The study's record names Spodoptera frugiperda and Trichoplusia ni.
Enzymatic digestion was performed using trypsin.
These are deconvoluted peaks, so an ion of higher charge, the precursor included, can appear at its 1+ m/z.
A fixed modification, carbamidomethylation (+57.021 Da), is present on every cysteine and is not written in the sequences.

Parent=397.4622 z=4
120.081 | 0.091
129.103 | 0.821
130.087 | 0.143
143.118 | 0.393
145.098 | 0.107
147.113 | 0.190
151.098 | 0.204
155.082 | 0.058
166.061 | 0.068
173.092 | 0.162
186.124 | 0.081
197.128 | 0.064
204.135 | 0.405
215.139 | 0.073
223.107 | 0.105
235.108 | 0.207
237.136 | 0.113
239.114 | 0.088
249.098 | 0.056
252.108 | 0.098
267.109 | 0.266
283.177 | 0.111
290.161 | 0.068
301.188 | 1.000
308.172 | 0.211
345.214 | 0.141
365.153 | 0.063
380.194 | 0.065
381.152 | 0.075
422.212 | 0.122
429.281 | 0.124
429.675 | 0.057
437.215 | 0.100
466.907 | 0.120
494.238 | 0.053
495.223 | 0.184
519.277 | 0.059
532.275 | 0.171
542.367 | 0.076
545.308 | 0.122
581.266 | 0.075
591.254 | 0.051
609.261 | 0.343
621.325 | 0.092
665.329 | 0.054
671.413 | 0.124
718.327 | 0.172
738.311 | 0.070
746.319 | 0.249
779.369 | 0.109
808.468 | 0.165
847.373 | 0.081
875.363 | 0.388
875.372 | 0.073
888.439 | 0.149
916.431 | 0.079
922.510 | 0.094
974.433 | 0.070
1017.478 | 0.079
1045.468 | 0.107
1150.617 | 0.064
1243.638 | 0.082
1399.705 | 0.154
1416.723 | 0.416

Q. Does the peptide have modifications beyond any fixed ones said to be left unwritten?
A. Nope.

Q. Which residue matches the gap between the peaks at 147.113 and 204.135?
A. The two peaks differ by 57.022; this matches glycine (G), residue mass 57.021.

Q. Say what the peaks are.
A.
147.113 → y1
204.135 → y2
301.188 → y3
151.098 → y3++
429.281 → y4
542.367 → y5
671.413 → y6
808.468 → y7
922.510 → y8
519.277 → y9++
1150.617 → y10
1416.723 → y12
308.172 → b3
437.215 → b4
665.329 → b6
779.369 → b7
916.431 → b8
1045.468 → b9
129.103 → y1-H2O
130.087 → y1-NH3
186.124 → y2-H2O
283.177 → y3-H2O
1399.705 → y12-NH3
290.161 → b3-H2O
143.118 → a2
888.439 → a8
1017.478 → a9
155.082 → int. PG
237.136 → int. VH
239.114 → int. HE-CO
249.098 → int. HE-H2O
252.108 → int. NH
267.109 → int. HE
380.194 → int. HEL
381.152 → int. NHE
494.238 → int. NHEI
495.223 → int. HELD

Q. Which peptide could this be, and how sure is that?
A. AVHELDNHEIKPGK
Certainty: 99%